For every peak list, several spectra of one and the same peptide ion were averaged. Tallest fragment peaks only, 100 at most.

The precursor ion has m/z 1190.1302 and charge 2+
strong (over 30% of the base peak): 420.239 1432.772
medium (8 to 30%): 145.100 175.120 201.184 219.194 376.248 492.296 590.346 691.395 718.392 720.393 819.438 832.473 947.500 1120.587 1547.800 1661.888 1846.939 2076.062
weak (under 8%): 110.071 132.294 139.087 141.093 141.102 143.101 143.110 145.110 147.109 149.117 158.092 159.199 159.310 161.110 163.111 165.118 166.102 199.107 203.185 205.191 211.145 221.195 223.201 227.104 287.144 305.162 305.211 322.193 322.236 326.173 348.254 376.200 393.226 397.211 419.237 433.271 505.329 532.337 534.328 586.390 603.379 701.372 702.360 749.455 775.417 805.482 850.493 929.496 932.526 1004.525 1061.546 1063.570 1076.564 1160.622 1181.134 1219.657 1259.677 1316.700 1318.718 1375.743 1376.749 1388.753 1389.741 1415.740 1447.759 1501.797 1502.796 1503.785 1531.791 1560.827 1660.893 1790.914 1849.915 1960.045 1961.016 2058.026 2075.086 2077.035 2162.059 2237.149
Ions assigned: 175.12 y1 +R, 322.19 y2 +F, 393.23 y3 +A, 492.30 y4 +V, 718.39 y6 +PE, 819.44 y7 +T, 932.53 y8 +I, 1063.57 y9 +M, 1120.59 y10 +G, 1219.66 y11 +V, 1318.72 y12 +V, 1375.74 y13 +G, 1432.77 y14 +G, 1547.80 y15 +N(+0.98), 1660.89 y16 +I, 1846.94 y18 +GE, 1960.05 y19 +I, 420.24 b1 +(+304.21)-D, 590.35 b3 +IG, 832.47 b5 +EI, 947.50 b6 +N(+0.98), 1004.53 b7 +G, 1061.55 b8 +G, 1160.62 b9 +V, 1259.68 b10 +V, 1316.70 b11 +G, 1447.76 b12 +M, 1560.83 b13 +I, 1661.89 b14 +T, 158.09 y1-NH3, 305.16 y2-NH3, 376.20 y3-NH3, 1415.74 y14-NH3, 701.37 b4-H2O, 929.50 b6-H2O, 505.33 a2, 1181.13 p-H2O^2, 199.11 internal-TP, 227.10 internal-PE, 326.17 internal-PEV, 397.21 internal-PEVA, 305.21 tag ion, 1376.75 y13 isotope, 1961.02 y19 isotope
Match: (+304.21)-DIGEIN(+0.98)GGVVGMITPEVAFR - 0.99
Molecular formula: C98[13C]7H171N26[15N]O33S
Matched intensity: 64%
Cleavages seen: 18 of 19
Order not shown by the fragments: P15-E16

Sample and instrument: The origin of the sample is Escherichia coli. Tandem mass spectra were obtained by HCD.